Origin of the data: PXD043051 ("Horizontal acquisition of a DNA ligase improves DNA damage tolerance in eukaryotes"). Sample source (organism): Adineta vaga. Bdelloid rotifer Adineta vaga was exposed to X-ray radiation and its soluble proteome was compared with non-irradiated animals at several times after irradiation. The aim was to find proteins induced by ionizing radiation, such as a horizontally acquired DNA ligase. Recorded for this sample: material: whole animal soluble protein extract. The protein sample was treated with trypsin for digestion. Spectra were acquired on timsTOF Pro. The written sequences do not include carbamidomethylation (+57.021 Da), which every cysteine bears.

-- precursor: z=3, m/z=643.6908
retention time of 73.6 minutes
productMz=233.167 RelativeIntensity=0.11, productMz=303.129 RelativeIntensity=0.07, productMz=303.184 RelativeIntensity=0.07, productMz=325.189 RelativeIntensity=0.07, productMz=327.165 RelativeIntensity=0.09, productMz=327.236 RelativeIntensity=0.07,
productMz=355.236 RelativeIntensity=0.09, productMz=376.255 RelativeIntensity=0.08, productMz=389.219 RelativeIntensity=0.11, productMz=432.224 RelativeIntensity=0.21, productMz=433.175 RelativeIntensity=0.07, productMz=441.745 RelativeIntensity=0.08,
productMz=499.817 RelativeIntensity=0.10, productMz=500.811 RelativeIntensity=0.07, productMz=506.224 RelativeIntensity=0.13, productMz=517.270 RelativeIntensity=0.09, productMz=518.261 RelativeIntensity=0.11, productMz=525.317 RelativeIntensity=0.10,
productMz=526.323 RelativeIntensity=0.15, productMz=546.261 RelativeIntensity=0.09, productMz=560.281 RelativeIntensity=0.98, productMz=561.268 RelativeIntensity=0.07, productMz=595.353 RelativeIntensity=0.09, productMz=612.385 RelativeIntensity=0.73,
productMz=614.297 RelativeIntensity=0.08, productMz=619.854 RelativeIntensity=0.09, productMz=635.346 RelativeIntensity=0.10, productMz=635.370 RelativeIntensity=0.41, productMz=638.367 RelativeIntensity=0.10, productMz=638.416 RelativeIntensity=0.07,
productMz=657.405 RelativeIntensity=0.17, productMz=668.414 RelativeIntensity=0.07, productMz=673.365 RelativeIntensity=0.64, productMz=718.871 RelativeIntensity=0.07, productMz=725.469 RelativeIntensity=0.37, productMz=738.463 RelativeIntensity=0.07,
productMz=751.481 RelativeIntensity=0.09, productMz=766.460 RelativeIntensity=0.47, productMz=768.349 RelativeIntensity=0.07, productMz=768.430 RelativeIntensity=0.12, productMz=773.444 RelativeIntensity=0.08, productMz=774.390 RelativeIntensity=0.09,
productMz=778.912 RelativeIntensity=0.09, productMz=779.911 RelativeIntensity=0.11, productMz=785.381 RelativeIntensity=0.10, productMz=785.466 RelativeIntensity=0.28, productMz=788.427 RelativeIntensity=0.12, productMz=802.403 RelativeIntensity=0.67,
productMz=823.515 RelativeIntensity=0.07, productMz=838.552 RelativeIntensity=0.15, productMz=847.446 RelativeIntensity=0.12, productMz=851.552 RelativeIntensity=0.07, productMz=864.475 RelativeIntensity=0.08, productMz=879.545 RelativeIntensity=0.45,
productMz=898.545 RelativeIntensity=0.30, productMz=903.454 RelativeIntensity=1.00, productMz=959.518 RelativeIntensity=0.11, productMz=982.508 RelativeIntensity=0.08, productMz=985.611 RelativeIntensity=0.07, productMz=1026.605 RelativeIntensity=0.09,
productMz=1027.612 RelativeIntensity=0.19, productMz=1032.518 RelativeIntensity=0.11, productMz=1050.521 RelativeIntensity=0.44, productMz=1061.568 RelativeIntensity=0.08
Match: GALIKPWLFTEIQEQR, 99%
Modified residues: none
Calculated monoisotopic mass: 1928.0520 Da
Mass error: -0.7 ppm
Matched intensity: 49%
Bond coverage: 8 of 15
Neutral mass: 1928.051 Da
Peak assignments:
  233.167 b5-H2O++
  355.236 b4
  432.224 y3
  525.317 internal-IKPW
  560.281 y4
  619.854 b11-H2O++
  673.365 y5
  738.463 a7
  766.460 b7
  778.912 y12-H2O++
  785.381 y6-NH3
  802.403 y6
  851.552 a8
  879.545 b8
  903.454 y7
  1026.605 b9
  1032.518 y8-H2O
  1050.521 y8